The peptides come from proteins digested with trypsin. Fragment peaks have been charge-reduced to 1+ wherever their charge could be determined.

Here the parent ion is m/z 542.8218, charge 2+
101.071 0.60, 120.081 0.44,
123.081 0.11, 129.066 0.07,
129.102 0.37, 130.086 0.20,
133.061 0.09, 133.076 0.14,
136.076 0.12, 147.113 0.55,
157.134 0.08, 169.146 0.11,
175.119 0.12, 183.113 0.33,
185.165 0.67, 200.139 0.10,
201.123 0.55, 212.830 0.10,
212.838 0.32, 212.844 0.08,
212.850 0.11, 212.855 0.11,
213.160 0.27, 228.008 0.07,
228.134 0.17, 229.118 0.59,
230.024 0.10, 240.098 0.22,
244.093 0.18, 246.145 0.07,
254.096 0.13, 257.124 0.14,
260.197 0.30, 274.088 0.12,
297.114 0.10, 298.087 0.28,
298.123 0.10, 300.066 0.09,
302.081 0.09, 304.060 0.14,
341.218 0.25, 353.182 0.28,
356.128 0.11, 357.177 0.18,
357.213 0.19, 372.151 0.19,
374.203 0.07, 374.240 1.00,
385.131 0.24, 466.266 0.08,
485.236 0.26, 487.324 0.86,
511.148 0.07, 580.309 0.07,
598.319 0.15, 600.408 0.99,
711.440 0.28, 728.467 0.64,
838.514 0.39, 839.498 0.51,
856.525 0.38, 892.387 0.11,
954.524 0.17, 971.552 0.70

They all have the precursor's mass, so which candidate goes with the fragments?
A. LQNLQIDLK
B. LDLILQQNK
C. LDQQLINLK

Chosen: C (LDQQLINLK). How many b and y ions match? 3 for A, 4 for B and 12 for C.

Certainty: 99%
Peak labels: Imm-Q (101.071); y1-H2O (129.102); y1-NH3 (130.086); y1 (147.113); internal IN-CO (200.139); a2 (201.123); internal IN (228.134); b2 (229.118); internal DQ (244.093); internal QQ (257.124); y2 (260.197); internal LIN (341.218); b3 (357.177); y3-NH3 (357.213); internal DQQ (372.151); y3 (374.240); b4 (485.236); y4 (487.324); b5-H2O (580.309); b5 (598.319); y5 (600.408); y6-NH3 (711.440); y6 (728.467); y7-NH3 (839.498); y7 (856.525); y8-NH3 (954.524); y8 (971.552)